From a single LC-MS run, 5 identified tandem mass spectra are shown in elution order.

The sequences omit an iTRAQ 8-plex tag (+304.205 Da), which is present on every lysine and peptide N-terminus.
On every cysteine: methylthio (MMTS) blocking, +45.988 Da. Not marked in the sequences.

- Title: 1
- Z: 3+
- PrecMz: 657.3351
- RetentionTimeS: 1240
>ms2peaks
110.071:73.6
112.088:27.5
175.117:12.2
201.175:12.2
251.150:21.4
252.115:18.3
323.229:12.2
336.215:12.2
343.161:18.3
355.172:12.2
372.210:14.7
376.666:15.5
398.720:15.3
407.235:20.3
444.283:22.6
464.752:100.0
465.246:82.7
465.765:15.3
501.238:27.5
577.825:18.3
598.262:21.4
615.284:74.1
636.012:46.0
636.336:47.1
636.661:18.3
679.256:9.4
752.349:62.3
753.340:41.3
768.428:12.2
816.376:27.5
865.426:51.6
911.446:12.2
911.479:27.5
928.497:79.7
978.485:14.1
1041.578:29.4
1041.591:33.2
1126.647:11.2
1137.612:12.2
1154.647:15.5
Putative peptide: RTHNDIIHNENM[Oxidation]R
How sure: highly likely, 90%
Calculated mass: 1968.9855 Da
Share of listed intensity explained: 55%
Source protein: Ezrin (EZR, P15311)
Residues the ladder does not order: R1-N4, H8-M12
What each peak is: 464.752 (b5^2); 928.497 (b5); 615.284 (y5-CH4SO); 110.071 (imm H); 752.349 (y6-CH4SO); 865.426 (y7-CH4SO); 1041.578 (b6); 501.238 (y4-CH4SO); 112.088 (imm R-NH3); 911.479 (b5-NH3); 407.235 (b4^2); 343.161 (int NDI); 577.825 (b7^2); 1154.647 (b7); 398.720 (b4-NH3^2); 175.117 (y1); 1137.612 (b7-NH3)

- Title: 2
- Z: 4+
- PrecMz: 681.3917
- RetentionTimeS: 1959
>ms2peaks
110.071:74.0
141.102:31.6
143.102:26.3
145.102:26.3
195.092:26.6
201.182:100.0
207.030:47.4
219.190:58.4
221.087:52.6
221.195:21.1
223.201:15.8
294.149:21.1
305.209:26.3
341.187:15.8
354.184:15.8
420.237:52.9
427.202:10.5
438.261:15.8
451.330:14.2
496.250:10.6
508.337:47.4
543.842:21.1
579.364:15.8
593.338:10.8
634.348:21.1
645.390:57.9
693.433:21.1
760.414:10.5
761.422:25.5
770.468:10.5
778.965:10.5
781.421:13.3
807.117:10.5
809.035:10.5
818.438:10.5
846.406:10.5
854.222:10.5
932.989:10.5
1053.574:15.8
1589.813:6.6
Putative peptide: DKPHVNVGTIGHVDHGK
How sure: highly likely, 90%
Calculated mass: 2721.5443 Da
Share of listed intensity explained: 31%
Source protein: Elongation factor Tu, mitochondrial (TUFM, P49411)
Residues the ladder does not order: K2-G8, G11-V13, G16-K17
What each peak is: 110.071 (imm H); 645.390 (y3); 420.237 (b1); 508.337 (y2); 305.209 (whole tag); 634.348 (y9^2); 1053.574 (y7); 760.414 (y4); 778.965 (b9^2)

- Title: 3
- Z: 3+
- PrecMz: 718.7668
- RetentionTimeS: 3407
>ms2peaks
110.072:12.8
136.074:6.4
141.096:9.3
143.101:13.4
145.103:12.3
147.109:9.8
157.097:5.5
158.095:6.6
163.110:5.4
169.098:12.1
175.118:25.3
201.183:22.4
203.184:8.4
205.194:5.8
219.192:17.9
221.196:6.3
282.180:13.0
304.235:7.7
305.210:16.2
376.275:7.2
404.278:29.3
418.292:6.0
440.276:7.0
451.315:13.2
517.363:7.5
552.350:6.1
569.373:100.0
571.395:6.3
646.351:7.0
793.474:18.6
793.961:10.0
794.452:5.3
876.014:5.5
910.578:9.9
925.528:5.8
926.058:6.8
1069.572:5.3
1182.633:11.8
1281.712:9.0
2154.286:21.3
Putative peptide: VIAATNRVDILDPALLR
How sure: highly likely, 90%
Calculated mass: 2153.2839 Da
Share of listed intensity explained: 54%
Source protein: 26S proteasome regulatory subunit 6A (PSMC3, P17980)
Residues the ladder does not order: A3-D9, I10-D12, P13-L16
What each peak is: 569.373 (y5); 404.278 (b1); 175.118 (y1); 2154.286 (parent); 793.474 (b12^2); 305.210 (whole tag); 282.180 (int PAL); 169.098 (int PA); 910.578 (y8); 517.363 (b2); 158.095 (y1-NH3); 552.350 (y5-NH3); 925.528 (b15-NH3^2); 876.014 (y16^2)

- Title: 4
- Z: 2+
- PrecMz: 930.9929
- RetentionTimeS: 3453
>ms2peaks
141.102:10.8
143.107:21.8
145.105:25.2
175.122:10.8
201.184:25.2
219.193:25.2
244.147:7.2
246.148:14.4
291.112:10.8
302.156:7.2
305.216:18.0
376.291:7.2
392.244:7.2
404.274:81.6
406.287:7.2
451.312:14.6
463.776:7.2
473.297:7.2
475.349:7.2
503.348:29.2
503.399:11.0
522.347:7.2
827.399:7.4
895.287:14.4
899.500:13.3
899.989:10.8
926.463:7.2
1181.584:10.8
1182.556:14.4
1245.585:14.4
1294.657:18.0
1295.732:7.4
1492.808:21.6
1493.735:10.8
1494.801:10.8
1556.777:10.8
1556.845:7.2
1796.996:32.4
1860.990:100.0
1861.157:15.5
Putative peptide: VVIGM[Oxidation]DVAASEFFR
How sure: highly likely, 90%
Calculated mass: 1859.9758 Da
Share of listed intensity explained: 22%
Source protein: Alpha-enolase (ENO1, P06733)
Residues the ladder does not order: I3-D6, A8-F13
What each peak is: 404.274 (b1); 503.348 (b2); 175.122 (y1); 827.399 (y7); 926.463 (y8); 376.291 (a1); 475.349 (a2)

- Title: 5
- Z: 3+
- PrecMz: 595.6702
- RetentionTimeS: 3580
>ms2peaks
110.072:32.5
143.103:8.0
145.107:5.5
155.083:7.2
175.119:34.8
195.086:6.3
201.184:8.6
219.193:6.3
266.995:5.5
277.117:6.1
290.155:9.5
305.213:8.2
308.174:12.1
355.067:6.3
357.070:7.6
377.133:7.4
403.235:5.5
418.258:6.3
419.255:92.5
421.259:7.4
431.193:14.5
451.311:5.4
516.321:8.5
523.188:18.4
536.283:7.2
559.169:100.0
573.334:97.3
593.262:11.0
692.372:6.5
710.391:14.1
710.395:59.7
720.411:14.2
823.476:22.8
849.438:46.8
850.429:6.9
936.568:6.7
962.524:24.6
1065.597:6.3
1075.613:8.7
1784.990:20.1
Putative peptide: NPGFEIIHGLLDR
How sure: almost certain, 99%
Calculated mass: 1783.9888 Da
Share of listed intensity explained: 70%
Source protein: Phenylalanine--tRNA ligase beta subunit (FARSB, Q9NSD9)
Residues the ladder does not order: P2-G3, H8-G9, L11-D12
What each peak is: 573.334 (b3); 419.255 (b1); 710.395 (y6); 849.438 (b5); 175.119 (y1); 110.072 (imm H); 962.524 (b6); 823.476 (y7); 1784.990 (parent); 431.193 (int PGFE); 720.411 (b4); 308.174 (int IHG); 1075.613 (b7); 516.321 (y4); 305.213 (whole tag); 421.259 (int IIHG); 155.083 (int PG); 936.568 (y8); 692.372 (y6-H2O); 1065.597 (y9); 195.086 (int HG); 277.117 (int FE); 403.235 (y3)

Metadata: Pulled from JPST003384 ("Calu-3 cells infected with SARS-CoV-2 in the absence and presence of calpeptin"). Organism: Homo sapiens. Conditions of this sample: strain: Calu-3; material: cells. The digestion used trypsin. Mass spectrometer: TripleTOF 5600.